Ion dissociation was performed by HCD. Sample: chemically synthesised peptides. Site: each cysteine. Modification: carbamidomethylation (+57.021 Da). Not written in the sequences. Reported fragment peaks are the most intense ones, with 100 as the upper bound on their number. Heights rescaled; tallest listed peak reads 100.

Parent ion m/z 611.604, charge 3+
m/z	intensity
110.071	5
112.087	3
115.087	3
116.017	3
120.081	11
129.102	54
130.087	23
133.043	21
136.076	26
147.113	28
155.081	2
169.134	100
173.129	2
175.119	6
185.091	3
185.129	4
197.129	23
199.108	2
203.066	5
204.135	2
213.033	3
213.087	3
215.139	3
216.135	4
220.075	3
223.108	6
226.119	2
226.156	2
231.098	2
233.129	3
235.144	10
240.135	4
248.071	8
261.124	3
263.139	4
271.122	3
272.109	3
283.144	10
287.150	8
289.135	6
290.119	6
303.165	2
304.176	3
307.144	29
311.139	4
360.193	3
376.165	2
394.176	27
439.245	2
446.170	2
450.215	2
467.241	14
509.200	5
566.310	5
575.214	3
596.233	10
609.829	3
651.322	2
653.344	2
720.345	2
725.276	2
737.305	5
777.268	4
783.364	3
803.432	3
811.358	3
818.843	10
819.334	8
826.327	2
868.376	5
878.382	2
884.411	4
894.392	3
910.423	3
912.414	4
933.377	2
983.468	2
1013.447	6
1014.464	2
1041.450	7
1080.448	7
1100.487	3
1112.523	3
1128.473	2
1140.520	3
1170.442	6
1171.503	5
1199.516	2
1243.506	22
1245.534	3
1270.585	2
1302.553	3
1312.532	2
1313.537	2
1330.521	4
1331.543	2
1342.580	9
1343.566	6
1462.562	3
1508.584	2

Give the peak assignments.
169.13 (a2), 129.10 (y1-H2O), 307.14 (y2), 147.11 (y1), 394.18 (y3), 136.08 (imm Y), 130.09 (y1-NH3), 197.13 (b2), 133.04 (imm C(cam)), 467.24 (int(YFR)), 120.08 (imm F), 235.14 (int(VY-CO)), 283.14 (int(YF-CO)), 818.84 (y13^2+), 596.23 (y5), 248.07 (int(SC)), 290.12 (y2-NH3), 289.14 (y2-H2O), 1170.44 (y10), 566.31 (int(VYFR)), 868.38 (y14^2+), 203.07 (int(SD)), 509.20 (y4), 737.31 (y12^2+), 311.14 (int(YF)), 263.14 (int(VY)), 304.18 (int(FR)), 112.09 (imm R-NH3), 185.09 (int(PS)), 575.21 (int(PSCTE)), 360.19 (b3), 220.08 (int(SC-CO)), 213.09 (int(TE-H2O)), 725.28 (y6), 826.33 (y7), 231.10 (int(TE)), 376.17 (y3-H2O), 446.17 (int(PSCT))

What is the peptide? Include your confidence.
PVYFRPSCTESDSCK, 0.99

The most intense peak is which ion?
The peak at m/z 169.134 comes from a2, that is, the first 2 residues (PV), charge 1+, minus CO.

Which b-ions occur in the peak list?
b2 and b3.

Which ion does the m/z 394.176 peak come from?
Ion y3 is the peak at m/z 394.176: the last 3 residues (SCK), charge 1+.